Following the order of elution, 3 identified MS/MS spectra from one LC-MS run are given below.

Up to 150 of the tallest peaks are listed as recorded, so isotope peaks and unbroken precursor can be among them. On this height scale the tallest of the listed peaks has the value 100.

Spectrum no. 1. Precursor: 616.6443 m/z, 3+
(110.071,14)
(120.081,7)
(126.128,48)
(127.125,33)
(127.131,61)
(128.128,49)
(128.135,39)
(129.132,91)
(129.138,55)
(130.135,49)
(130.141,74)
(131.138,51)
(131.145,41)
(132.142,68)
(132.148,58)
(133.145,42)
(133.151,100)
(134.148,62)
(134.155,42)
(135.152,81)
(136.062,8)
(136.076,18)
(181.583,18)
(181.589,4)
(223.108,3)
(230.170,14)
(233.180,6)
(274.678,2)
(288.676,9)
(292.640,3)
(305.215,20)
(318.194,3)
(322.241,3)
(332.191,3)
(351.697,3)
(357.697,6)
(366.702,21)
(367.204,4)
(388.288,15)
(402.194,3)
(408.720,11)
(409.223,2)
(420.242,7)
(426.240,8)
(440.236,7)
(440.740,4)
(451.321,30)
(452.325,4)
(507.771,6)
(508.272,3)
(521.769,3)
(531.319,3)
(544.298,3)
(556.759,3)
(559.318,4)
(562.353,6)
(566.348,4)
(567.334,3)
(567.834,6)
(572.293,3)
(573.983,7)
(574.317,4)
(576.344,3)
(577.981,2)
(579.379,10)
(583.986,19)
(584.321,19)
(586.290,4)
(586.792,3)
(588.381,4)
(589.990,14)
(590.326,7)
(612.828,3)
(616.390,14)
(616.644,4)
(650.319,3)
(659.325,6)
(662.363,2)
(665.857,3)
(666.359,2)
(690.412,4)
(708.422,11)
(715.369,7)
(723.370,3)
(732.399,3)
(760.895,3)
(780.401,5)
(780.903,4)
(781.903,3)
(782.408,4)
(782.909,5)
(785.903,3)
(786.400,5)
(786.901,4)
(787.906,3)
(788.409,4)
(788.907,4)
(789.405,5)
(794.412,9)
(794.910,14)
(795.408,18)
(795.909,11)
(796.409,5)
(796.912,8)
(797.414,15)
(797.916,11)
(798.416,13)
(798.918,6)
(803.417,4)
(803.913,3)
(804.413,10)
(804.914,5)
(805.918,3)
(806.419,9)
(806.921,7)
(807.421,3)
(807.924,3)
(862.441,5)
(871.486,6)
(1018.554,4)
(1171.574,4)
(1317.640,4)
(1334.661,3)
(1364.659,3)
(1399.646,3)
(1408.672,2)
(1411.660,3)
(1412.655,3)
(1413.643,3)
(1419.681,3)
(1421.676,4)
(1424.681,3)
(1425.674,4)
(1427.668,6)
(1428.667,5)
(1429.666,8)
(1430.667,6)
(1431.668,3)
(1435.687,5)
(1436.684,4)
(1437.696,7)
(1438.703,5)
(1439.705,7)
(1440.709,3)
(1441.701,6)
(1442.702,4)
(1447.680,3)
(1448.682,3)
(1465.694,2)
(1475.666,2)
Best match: (+304.21)-DRSS(+79.97)FYEQK(+304.21)
Reliability: very strong, 98%
Molecular formula: C66[13C]14H125N16[15N]4O27P; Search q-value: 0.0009; Species: Plasmodium falciparum
Fragment assignments: 133.151 tag reporter; 129.132 tag reporter; 135.152 tag reporter; 130.141 tag reporter; 132.142 tag reporter; 134.148 tag reporter; 127.131 tag reporter; 132.148 tag reporter; 129.138 tag reporter; 131.138 tag reporter; 128.128 tag reporter; 130.135 tag reporter; 126.128 tag reporter; 133.145 tag reporter; 134.155 tag reporter; 131.145 tag reporter; 128.135 tag reporter; 127.125 tag reporter; 451.321 y1; 366.702 b4-H3PO4^2; 305.215 cleaved tag; 583.986 parent-H3PO4^3; 584.321 parent-H3PO4^3 iso1; 136.076 Imm-Y; 708.422 y3; 579.379 y2; 288.676 b2^2; 420.242 b1; 120.081 Imm-F; 440.236 b5-H3PO4^2; 562.353 y2-NH3; 871.486 y4; 586.290 b7-H3PO4^2; 559.318 b2-NH3; 367.204 b4-H3PO4^2 iso1; 1018.554 y5; 452.325 y1 iso1; 690.412 y3-H2O; 440.740 b5-H3PO4^2 iso1; 616.644 parent^3; 1171.574 b7-H3PO4; 1412.655 y8-NH3 iso1; 521.769 b6-H3PO4^2; 586.792 b7-H3PO4^2 iso1; 650.319 b8-H3PO4^2; 576.344 b2; 732.399 b4-H3PO4; 1411.660 y8-NH3; 332.191 b3^2; 665.857 y8-H3PO4^2; 666.359 y8-H3PO4^2 iso1

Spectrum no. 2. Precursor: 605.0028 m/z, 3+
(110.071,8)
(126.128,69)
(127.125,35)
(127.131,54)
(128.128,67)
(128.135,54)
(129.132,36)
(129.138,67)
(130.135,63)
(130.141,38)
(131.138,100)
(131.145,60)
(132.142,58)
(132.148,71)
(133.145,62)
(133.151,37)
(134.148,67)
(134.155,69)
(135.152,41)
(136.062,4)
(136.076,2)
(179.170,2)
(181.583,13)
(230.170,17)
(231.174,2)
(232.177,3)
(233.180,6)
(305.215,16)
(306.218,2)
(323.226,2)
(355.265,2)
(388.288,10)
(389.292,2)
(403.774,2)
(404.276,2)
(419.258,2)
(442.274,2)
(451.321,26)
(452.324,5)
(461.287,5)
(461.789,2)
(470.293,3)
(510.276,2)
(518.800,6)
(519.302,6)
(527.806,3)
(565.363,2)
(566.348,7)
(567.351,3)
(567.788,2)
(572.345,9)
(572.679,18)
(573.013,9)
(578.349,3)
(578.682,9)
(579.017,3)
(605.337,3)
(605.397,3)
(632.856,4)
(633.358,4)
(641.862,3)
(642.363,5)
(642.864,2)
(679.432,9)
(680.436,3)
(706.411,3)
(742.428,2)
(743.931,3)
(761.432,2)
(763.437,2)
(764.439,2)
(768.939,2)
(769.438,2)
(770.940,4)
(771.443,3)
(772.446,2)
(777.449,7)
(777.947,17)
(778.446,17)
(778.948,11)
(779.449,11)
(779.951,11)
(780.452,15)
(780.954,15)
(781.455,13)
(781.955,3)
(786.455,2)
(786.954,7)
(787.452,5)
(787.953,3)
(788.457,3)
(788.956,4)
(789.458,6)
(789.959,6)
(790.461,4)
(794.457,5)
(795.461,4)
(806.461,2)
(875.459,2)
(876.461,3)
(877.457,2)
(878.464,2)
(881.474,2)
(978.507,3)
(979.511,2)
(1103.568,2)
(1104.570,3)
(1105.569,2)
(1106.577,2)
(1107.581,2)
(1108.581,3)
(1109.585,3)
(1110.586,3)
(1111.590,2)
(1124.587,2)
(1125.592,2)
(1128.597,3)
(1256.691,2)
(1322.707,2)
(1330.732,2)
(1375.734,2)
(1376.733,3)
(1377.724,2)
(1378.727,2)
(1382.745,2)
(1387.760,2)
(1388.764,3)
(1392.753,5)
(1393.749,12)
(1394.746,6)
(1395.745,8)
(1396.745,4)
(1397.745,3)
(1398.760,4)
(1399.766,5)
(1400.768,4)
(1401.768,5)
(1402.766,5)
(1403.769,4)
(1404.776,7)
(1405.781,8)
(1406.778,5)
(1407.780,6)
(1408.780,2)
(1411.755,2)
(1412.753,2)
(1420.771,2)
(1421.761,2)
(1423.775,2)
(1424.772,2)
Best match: (+304.21)-K(+304.21)S(+79.97)DDIDK(+304.21)
Reliability: very strong, 99%
Molecular formula: C57[13C]21H133N12[15N]6O27P; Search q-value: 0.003; Species: Plasmodium falciparum
Fragment assignments: 131.138 tag reporter; 132.148 tag reporter; 134.155 tag reporter; 126.128 tag reporter; 129.138 tag reporter; 128.128 tag reporter; 134.148 tag reporter; 130.135 tag reporter; 133.145 tag reporter; 131.145 tag reporter; 132.142 tag reporter; 127.131 tag reporter; 128.135 tag reporter; 135.152 tag reporter; 130.141 tag reporter; 133.151 tag reporter; 129.132 tag reporter; 127.125 tag reporter; 451.321 y1; 572.679 parent-H3PO4^3 iso1; 305.215 cleaved tag; 679.432 y3; 573.013 parent-H3PO4^3 iso2; 572.345 parent-H3PO4^3; 566.348 y2; 518.800 b4-H3PO4^2; 519.302 b4-H3PO4^2 iso1; 794.457 y4; 452.324 y1 iso1; 461.287 b3-H3PO4^2; 632.856 b6-H3PO4^2; 633.358 b6-H3PO4^2 iso1; 795.461 y4 iso1; 680.436 y3 iso1; 978.507 y6-H3PO4; 567.351 y2 iso1; 979.511 y6-H3PO4 iso1; 403.774 b2-H3PO4^2; 306.218 cleaved tag iso1; 461.789 b3-H3PO4^2 iso1; 404.276 b2-H3PO4^2 iso1; 510.276 b3^2; 567.788 b4^2

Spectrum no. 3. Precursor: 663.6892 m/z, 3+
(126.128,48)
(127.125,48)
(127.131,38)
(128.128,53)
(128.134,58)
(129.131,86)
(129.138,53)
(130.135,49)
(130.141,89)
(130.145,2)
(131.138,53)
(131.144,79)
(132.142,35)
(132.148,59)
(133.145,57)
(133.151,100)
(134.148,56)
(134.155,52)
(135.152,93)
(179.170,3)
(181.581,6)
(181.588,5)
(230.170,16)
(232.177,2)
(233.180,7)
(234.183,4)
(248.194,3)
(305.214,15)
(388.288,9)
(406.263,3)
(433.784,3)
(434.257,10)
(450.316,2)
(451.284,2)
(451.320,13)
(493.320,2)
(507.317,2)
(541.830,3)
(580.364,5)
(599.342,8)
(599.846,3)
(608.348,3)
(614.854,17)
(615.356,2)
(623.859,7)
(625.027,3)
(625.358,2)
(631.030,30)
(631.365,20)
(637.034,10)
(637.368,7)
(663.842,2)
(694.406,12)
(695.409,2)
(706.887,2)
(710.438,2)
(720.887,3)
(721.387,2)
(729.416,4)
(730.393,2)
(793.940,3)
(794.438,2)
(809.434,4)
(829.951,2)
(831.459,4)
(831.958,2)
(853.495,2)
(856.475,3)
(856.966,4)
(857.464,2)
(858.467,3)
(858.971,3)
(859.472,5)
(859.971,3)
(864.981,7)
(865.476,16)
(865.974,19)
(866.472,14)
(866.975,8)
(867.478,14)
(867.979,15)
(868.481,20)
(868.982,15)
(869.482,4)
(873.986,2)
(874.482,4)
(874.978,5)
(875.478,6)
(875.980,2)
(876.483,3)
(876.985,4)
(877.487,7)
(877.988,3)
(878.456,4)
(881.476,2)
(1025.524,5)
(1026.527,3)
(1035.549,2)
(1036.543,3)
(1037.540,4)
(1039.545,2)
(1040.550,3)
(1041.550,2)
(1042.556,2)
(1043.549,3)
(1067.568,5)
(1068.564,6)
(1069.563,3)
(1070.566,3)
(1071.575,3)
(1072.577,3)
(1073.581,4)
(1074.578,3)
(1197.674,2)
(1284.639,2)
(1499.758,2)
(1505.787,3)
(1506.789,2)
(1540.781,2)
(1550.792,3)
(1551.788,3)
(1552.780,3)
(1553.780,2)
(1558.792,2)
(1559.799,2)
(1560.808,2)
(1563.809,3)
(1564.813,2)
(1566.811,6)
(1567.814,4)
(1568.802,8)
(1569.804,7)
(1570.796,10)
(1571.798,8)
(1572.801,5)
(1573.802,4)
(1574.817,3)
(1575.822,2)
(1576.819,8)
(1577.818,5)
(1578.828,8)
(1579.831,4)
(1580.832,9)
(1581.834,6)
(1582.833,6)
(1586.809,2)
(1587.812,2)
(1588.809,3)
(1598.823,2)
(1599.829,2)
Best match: (+304.21)-EK(+304.21)FS(+79.97)DNEK(+304.21)
Reliability: very strong, 99%
Molecular formula: C66[13C]21H141N14[15N]6O29P; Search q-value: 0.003; Species: Plasmodium falciparum
Fragment assignments: 133.151 tag reporter; 135.152 tag reporter; 130.141 tag reporter; 129.131 tag reporter; 131.144 tag reporter; 132.148 tag reporter; 128.134 tag reporter; 133.145 tag reporter; 134.148 tag reporter; 129.138 tag reporter; 128.128 tag reporter; 131.138 tag reporter; 134.155 tag reporter; 130.135 tag reporter; 127.125 tag reporter; 126.128 tag reporter; 127.131 tag reporter; 132.142 tag reporter; 631.030 parent-H3PO4^3; 631.365 parent-H3PO4^3 iso1; 305.214 cleaved tag; 451.320 y1; 694.406 y3; 434.257 b1; 599.342 b5-H3PO4^2; 580.364 y2; 1025.524 y6-H3PO4; 809.434 y4; 729.416 y7-H3PO4^2; 878.456 y5-H3PO4; 541.830 b4-H3PO4^2; 406.263 a1; 720.887 b7-H3PO4^2; 599.846 b5-H3PO4^2 iso1; 433.784 b2^2; 1026.527 y6-H3PO4 iso1; 507.317 b3^2; 695.409 y3 iso1; 721.387 b7-H3PO4^2 iso1; 1197.674 b5-H3PO4; 130.145 tag reporter

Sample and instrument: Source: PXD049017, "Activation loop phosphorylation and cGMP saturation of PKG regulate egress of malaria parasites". The specimen is from Plasmodium falciparum 3D7. Saponin-lysed schizonts, urea extraction, LysC/trypsin digestion, TMTpro 18-plex labelling, SMOAC (TiO2 and Fe-NTA) phosphopeptide enrichment, high-pH reversed-phase fractionation; nanoLC on 50 cm EASY-Spray column, Orbitrap DDA with HCD MS2 and SPS MS3. The sample: strain: 3D7; material: schizonts; treatment: compound 2 for 2 h then washout for 15 min; extract: phosphopeptides (SMOAC TiO2 and Fe-NTA), high pH reversed-phase fraction; tmt mix: PKG-GFP control, pkg T695A and pkg T695E lines (rapamycin treated), 3 biological x 2 technical replicates; fraction: 4. Protease used: trypsin. MS/MS on Orbitrap Eclipse, fragmentation by HCD.